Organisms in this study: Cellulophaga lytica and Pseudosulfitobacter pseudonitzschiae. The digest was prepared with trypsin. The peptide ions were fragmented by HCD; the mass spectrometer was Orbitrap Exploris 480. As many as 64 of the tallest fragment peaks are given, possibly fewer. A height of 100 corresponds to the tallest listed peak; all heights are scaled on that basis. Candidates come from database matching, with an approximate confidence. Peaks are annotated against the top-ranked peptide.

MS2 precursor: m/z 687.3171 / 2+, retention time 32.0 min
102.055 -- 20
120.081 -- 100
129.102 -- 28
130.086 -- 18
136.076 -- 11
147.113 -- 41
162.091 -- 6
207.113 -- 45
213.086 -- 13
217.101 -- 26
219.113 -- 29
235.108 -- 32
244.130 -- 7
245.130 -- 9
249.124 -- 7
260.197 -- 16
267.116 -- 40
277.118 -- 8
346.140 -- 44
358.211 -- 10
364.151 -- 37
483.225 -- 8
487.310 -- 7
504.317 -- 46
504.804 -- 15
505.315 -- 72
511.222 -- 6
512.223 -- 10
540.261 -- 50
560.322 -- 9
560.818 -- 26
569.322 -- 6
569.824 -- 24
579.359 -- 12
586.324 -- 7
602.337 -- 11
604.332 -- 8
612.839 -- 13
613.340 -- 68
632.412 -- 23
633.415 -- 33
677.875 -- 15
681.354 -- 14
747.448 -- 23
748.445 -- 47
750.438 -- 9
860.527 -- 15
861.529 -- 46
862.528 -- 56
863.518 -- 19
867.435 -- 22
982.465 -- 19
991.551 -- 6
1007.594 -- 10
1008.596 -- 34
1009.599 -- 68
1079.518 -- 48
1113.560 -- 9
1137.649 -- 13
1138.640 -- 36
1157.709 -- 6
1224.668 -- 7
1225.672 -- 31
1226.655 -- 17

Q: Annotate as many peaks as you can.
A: y1 (147.113), y6 (681.354), y7 (867.435), y8 (982.465), y9 (1079.518), y9^2+ (540.261), y1-H2O (129.102), y1-NH3 (130.086), y8-NH3^2+ (483.225), a2 (267.116), immonium Y (136.076)

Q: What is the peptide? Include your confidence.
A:
1) YMPDWYNVASK | very strong, 99%
Apparently also in the isolation window: FSEFLDKPFLK, 2+, precursor 685.87. Ions: b2 (235.108), y2 (260.197), b3 (364.151), y4 (504.317), b4 (511.222), y5 (632.412), y7 (860.527), y8 (1007.594)